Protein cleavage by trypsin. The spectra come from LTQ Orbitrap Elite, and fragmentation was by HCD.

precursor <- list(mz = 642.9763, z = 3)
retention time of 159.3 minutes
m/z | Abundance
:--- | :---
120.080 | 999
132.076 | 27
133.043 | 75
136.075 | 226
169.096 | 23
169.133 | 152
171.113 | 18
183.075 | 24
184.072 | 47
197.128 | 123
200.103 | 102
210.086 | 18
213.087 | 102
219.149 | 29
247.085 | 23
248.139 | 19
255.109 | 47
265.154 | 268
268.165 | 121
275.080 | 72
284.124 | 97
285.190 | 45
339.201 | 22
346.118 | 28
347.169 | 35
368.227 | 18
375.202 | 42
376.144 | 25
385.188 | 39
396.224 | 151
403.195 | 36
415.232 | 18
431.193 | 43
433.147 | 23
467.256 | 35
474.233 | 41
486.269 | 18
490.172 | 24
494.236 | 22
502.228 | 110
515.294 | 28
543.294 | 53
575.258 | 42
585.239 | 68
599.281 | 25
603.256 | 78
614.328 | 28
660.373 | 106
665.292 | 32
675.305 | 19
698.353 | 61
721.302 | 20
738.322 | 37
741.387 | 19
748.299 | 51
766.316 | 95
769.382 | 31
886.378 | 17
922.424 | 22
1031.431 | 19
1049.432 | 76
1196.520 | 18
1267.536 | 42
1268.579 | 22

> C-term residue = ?
Valine, symbol V.

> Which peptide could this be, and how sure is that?
  GGC[Carbamidomethyl]ASGLYPDAFAPVAQFV: 99%

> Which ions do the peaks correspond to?
imm(F) at 120.08, y2 at 265.15, imm(Y) at 136.08, int PV-CO at 169.13, int PVAQ at 396.22, int PV at 197.13, int APV at 268.17, int PDAFA at 502.23, y6 at 660.37, int PD at 213.09, int AQ at 200.10, int PDA at 284.12, b8 at 766.32, b7 at 603.26, b11 at 1049.43, imm(C(cam)) at 133.04, b3 at 275.08, b7-H2O at 585.24, int PVAQF at 543.29, b8-H2O at 748.30, int PDAF at 431.19, a7 at 575.26, b13 at 1267.54, y3-H2O at 375.20, a8 at 738.32, int AQF at 347.17, b4 at 346.12, int PDAFAP at 599.28, b6 at 490.17, b5 at 433.15, int AP at 169.10, a3 at 247.09, int APVA at 339.20, b11-H2O at 1031.43, int GL at 171.11, b12 at 1196.52, int FAPV at 415.23

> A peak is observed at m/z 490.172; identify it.
m/z 490.172 is assigned as b6, that is, the first 6 residues (GGCASG), charge 1+.

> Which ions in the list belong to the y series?
y2 and y6.